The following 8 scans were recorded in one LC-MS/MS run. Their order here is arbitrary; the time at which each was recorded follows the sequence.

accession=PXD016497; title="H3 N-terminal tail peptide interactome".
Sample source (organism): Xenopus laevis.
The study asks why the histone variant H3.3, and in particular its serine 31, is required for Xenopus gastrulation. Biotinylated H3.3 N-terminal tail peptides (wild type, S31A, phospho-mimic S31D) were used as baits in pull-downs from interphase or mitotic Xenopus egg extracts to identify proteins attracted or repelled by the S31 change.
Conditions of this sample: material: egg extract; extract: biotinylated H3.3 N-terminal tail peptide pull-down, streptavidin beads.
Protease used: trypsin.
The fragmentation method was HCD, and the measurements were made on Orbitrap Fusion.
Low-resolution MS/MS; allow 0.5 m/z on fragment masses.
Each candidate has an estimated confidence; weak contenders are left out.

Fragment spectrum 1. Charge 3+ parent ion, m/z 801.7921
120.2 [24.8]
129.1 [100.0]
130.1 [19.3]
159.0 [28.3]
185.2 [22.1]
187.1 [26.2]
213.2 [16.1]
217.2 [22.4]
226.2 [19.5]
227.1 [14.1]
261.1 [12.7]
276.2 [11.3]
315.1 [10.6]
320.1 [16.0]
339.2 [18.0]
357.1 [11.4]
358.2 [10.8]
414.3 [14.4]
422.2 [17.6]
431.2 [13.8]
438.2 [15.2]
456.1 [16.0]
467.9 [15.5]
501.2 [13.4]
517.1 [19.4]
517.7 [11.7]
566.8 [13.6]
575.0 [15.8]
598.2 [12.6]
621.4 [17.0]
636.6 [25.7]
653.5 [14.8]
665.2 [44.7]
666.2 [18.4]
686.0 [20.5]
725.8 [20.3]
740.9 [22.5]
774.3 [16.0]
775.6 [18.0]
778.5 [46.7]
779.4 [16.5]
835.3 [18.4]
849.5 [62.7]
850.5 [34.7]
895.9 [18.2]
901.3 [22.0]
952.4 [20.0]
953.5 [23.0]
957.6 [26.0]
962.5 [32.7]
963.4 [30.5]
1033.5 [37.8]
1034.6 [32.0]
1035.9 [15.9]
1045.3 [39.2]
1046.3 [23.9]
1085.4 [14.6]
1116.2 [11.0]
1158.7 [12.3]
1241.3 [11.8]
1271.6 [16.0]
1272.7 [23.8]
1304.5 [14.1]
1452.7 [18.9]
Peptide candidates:
#1 SVKPQILSVFGDVALAIGGEFKK (0.99)
Annotation:
* 422.2 = y3
* 276.2 = y4^2
* 665.2 = y6
* 778.5 = y7
* 849.5 = y8
* 962.5 = y9
* 1033.5 = y10
* 566.8 = y11^2
* 1304.5 = y13
* 1045.3 = y20^2
* 1158.7 = y22^2
* 187.1 = b2
* 315.1 = b3
* 952.4 = b9
* 1271.6 = b12
* 636.6 = b12^2
* 686.0 = b13^2
* 129.1 = y1-18
* 159.0 = a2
* 517.7 = y15^3 or y10^2
* 120.2 = imm. F
* 666.2 = y6 isotope
* 779.4 = y7 isotope
* 850.5 = y8 isotope
RT: 98.3 min

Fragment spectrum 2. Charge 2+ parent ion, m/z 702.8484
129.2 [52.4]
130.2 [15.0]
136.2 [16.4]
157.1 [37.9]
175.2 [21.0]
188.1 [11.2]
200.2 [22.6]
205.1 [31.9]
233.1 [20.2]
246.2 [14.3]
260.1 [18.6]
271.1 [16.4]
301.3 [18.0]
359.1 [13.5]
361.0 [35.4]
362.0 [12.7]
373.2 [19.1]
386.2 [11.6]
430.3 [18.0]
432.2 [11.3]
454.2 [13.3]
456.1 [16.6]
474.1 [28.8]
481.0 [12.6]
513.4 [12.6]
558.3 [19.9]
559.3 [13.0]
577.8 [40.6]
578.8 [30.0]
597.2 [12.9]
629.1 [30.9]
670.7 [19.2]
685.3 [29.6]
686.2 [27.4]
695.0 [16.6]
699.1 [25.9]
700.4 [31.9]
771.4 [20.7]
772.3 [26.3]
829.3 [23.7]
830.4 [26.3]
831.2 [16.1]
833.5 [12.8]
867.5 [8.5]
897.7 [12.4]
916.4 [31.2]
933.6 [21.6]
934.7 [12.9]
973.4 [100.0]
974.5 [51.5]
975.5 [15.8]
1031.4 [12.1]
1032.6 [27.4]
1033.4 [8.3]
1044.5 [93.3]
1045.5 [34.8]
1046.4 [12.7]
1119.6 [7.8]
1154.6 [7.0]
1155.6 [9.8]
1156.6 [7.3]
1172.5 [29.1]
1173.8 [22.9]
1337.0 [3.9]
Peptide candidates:
#1 TMQAGSEAAQALAR (0.99)
Annotation:
* 175.2 = y1
* 246.2 = y2
* 359.1 = y3
* 430.3 = y4
* 558.3 = y5
* 629.1 = y6
* 700.4 = y7
* 916.4 = y9
* 973.4 = y10
* 1044.5 = y11
* 1172.5 = y12
* 233.1 = b2
* 361.0 = b3
* 432.2 = b4
* 157.1 = y1-18
* 1154.6 = y12-18
* 577.8 = y12-18^2
* 205.1 = a2
* 829.3 = y8 or b9-18
* 974.5 = y10 isotope
* 1045.5 = y11 isotope
RT: 27.3 min

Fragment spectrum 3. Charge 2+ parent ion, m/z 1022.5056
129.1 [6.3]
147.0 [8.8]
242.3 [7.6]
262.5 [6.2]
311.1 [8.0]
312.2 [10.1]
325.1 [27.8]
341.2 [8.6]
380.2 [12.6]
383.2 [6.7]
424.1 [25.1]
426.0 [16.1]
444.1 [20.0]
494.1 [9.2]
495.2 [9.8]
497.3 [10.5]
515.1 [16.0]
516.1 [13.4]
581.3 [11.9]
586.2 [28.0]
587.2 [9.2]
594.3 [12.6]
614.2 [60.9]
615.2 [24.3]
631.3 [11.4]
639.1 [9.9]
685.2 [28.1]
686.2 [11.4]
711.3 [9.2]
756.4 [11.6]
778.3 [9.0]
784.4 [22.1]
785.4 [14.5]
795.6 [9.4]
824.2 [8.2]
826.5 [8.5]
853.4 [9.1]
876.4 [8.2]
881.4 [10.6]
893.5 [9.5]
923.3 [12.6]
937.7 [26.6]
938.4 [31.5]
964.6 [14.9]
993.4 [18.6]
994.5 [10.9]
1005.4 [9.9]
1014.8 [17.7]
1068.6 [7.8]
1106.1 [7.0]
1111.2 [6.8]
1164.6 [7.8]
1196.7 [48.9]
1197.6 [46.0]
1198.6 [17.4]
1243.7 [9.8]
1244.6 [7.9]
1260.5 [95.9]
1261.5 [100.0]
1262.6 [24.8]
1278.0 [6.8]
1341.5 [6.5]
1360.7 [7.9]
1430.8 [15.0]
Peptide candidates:
#1 AVPGSSDAVPGIGNIQSEAM[Oxidation]K (0.99)
Annotation:
* 147.0 = y1
* 494.1 = y4
* 581.3 = y5
* 993.4 = y9
* 1260.5 = y12
* 631.3 = y12^2
* 1430.8 = y14
* 937.7 = y19^2
* 325.1 = b4
* 614.2 = b7
* 685.2 = b8
* 784.4 = b9
* 881.4 = b10
* 938.4 = b11
* 129.1 = y1-18
* 1341.5 = y13-18
* 586.2 = a7
* 756.4 = a9
* 853.4 = a10
* 615.2 = b7 isotope
* 686.2 = b8 isotope
* 785.4 = b9 isotope
* 994.5 = y9 isotope
RT: 54.6 min

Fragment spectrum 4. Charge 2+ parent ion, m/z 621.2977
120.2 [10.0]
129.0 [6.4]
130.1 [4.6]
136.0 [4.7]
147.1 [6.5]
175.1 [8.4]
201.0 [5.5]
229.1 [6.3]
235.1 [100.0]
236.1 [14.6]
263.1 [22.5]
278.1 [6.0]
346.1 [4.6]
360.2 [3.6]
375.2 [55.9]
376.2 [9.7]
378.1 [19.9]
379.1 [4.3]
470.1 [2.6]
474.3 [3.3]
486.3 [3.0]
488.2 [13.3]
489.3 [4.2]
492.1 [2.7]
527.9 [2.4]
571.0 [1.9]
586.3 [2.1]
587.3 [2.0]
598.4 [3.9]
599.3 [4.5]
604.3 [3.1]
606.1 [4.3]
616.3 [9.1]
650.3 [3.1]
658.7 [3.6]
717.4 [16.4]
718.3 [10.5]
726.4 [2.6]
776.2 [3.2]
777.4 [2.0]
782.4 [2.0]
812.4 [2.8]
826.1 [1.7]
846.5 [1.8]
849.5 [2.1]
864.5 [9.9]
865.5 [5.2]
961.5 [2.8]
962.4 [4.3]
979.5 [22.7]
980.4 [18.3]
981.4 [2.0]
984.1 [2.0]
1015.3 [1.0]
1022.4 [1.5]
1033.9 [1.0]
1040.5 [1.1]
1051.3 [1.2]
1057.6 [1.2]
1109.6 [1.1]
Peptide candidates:
#1 DFDFTQLPMK (0.99)
Annotation:
* 147.1 = y1
* 278.1 = y2
* 375.2 = y3
* 488.2 = y4
* 616.3 = y5
* 717.4 = y6
* 864.5 = y7
* 979.5 = y8
* 263.1 = b2
* 378.1 = b3
* 129.0 = y1-18
* 599.3 = y5-17
* 846.5 = y7-18
* 961.5 = y8-18
* 962.4 = y8-17
* 360.2 = b3-18
* 235.1 = a2
* 120.2 = imm. F
* 376.2 = y3 isotope
* 379.1 = b3 isotope
* 489.3 = y4 isotope
* 865.5 = y7 isotope
RT: 81.6 min

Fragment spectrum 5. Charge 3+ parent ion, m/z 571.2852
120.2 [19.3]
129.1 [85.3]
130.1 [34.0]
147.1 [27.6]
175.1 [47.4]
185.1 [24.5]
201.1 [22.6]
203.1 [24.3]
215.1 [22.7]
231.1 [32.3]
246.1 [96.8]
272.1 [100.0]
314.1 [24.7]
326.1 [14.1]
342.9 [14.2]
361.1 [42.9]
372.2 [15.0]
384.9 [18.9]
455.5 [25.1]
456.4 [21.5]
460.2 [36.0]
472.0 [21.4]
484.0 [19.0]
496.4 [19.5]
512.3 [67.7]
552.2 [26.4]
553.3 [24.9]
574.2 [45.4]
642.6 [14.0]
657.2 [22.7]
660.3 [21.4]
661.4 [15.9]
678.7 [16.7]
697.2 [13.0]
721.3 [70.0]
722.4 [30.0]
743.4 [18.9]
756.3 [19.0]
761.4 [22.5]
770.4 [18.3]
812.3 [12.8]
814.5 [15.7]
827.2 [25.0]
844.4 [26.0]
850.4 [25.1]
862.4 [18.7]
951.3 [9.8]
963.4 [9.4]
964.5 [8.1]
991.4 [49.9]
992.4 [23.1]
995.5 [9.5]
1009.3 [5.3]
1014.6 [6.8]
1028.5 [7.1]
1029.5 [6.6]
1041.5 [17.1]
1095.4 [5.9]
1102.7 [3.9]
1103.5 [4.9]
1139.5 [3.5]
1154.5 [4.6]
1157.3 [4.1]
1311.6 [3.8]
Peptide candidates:
#1 GVFREATTEFNVDAR (0.99)
Annotation:
* 175.1 = y1
* 246.1 = y2
* 361.1 = y3
* 574.2 = y5
* 721.3 = y6
* 850.4 = y7
* 951.3 = y8
* 660.3 = b6
* 761.4 = b7
* 862.4 = b8
* 991.4 = b9
* 496.4 = b9^2
* 372.2 = b7-18^2
* 129.1 = a2
* 231.1 = b4^2 or y4^2
* 460.2 = y4 or b4
* 120.2 = imm. F
* 722.4 = y6 isotope
* 992.4 = b9 isotope
RT: 41.1 min

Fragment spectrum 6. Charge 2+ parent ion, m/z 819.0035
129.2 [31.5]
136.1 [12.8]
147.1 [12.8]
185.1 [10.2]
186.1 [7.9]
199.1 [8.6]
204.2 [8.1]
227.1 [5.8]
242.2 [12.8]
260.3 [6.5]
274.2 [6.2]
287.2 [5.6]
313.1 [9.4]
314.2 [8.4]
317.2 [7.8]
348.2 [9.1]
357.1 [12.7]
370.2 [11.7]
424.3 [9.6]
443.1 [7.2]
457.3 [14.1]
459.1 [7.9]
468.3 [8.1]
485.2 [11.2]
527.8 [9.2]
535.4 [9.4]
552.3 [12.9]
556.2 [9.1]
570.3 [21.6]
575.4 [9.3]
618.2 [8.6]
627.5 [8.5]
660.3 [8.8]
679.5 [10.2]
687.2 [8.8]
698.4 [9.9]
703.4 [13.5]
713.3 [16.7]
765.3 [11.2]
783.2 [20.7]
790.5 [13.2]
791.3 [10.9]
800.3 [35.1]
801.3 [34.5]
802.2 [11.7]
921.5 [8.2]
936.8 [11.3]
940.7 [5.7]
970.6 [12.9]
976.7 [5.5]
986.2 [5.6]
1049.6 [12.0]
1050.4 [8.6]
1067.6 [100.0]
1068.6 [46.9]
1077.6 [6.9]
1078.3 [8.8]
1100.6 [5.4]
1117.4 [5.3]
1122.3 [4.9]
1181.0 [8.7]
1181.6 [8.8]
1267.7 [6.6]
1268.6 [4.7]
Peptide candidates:
#1 LKQSLPPGLSVKELK (0.99)
Annotation:
* 147.1 = y1
* 260.3 = y2
* 703.4 = y6
* 970.6 = y9
* 1067.6 = y10
* 1267.7 = y12
* 698.4 = y13^2
* 242.2 = b2
* 370.2 = b3
* 457.3 = b4
* 570.3 = b5
* 129.2 = y1-18
* 1049.6 = y10-18
* 552.3 = b5-18
* 1068.6 = y10 isotope
* 1268.6 = y12 isotope
RT: 31.5 min

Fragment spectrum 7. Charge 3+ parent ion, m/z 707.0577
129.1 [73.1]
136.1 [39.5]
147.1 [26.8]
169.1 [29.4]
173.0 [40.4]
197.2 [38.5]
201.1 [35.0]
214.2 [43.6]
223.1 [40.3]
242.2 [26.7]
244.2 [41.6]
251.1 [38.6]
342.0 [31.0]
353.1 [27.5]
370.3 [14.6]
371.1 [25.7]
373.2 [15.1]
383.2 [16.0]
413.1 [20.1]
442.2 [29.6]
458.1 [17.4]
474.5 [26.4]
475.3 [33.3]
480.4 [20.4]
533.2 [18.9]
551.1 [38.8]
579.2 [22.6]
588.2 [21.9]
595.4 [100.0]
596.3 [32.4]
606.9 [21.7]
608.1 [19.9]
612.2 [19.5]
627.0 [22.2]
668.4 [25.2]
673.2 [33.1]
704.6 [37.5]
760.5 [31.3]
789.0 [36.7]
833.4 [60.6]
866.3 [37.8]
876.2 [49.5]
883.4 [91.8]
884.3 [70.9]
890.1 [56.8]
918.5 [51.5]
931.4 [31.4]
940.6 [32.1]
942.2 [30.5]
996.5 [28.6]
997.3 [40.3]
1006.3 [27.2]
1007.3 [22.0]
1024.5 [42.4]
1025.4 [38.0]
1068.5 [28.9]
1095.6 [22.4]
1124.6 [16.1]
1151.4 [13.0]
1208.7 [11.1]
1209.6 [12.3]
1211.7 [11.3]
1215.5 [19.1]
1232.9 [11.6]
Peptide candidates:
#1 QIQELVEAIVLPMNHKEK (0.98)
Annotation:
* 147.1 = y1
* 883.4 = y7
* 442.2 = y7^2
* 996.5 = y8
* 1095.6 = y9
* 1208.7 = y10
* 627.0 = y16^3
* 242.2 = b2
* 370.3 = b3
* 612.2 = b5
* 1024.5 = b9
* 129.1 = y1-18
* 353.1 = b3-17
* 214.2 = a2
* 342.0 = a3
RT: 70.4 min

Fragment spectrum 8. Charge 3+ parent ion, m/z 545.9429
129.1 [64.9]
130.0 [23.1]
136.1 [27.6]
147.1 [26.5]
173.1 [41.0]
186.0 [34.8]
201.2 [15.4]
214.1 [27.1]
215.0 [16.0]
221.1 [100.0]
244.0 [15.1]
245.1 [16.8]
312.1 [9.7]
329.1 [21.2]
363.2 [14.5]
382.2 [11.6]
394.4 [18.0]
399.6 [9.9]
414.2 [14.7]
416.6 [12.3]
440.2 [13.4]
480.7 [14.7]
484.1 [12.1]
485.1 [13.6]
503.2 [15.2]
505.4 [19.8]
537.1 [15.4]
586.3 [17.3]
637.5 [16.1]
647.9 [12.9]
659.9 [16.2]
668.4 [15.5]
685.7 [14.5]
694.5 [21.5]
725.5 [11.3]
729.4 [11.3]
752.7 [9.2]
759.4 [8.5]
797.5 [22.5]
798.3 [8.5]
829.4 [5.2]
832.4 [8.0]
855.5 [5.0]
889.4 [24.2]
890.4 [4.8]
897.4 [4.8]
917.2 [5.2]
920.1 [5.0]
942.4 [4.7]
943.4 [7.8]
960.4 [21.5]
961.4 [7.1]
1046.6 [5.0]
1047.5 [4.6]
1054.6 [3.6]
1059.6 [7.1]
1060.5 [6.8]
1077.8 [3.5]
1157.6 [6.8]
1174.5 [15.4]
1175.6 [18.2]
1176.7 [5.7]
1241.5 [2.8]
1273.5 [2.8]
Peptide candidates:
#1 TFNVDVYEDIHRK (0.99)
Annotation:
* 147.1 = y1
* 440.2 = y3
* 668.4 = y5
* 797.5 = y6
* 399.6 = y6^2
* 960.4 = y7
* 480.7 = y7^2
* 1059.6 = y8
* 1174.5 = y9
* 1273.5 = y10
* 637.5 = y10^2
* 694.5 = y11^2
* 363.2 = b3
* 485.1 = b8^2
* 129.1 = y1-18
* 942.4 = y7-18
* 943.4 = y7-17
* 1157.6 = y9-17
* 221.1 = a2
* 136.1 = imm. Y
* 798.3 = y6 isotope
* 961.4 = y7 isotope
RT: 34.6 min